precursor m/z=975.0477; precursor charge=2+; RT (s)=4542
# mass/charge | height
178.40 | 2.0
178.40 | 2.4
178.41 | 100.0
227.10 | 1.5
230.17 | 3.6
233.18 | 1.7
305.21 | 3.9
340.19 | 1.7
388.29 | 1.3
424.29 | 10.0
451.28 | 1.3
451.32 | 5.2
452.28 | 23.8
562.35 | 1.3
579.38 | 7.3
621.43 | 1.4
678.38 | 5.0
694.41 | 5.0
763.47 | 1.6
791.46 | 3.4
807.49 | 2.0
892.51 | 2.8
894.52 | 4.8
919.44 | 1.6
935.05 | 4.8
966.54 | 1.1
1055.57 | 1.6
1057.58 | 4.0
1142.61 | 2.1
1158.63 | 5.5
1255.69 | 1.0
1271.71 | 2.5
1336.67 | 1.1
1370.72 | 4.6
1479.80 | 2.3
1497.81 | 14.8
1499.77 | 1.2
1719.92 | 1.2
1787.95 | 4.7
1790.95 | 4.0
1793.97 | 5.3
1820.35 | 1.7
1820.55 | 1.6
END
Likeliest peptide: [TMTpro]-FPEITYSLDQK[TMTpro] [very strong, 99%]
Monoisotopic mass: 1948.0803 Da
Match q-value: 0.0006
Taxon: Homo sapiens
Observed mass: 1948.081 Da
Labelled peaks: 227.10 [PE internal], 305.21 [whole tag], 340.19 [PEI internal], 424.29 [a1], 451.32 [y1], 452.28 [b1], 562.35 [y2-NH3], 579.38 [y2], 678.38 [b3], 694.41 [y3], 763.47 [a4], 791.46 [b4], 807.49 [y4], 892.51 [b5], 894.52 [y5], 966.54 [prec-NH3 2+], 1055.57 [b6], 1057.58 [y6], 1142.61 [b7], 1158.63 [y7], 1255.69 [b8], 1271.71 [y8], 1370.72 [b9], 1479.80 [y10-H2O], 1497.81 [y10]

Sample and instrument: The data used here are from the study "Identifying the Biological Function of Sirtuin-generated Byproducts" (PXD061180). The sample comes from Homo sapiens. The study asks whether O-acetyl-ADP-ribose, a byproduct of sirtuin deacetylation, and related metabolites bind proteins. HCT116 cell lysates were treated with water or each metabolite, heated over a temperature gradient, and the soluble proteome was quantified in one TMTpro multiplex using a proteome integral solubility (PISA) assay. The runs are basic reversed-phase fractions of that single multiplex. Recorded for this sample: strain: HCT116; material: cell lysate; extract: soluble fraction after 48-58 °C heat gradient; multiplexed treatments: water control, O-acetyl-ADP-ribose, ADP-ribose, nicotinamide, NAD, AMP (1 mM each). Proteins were proteolysed with trypsin. Precursors were fragmented using HCD; instrument: Orbitrap Fusion Lumos.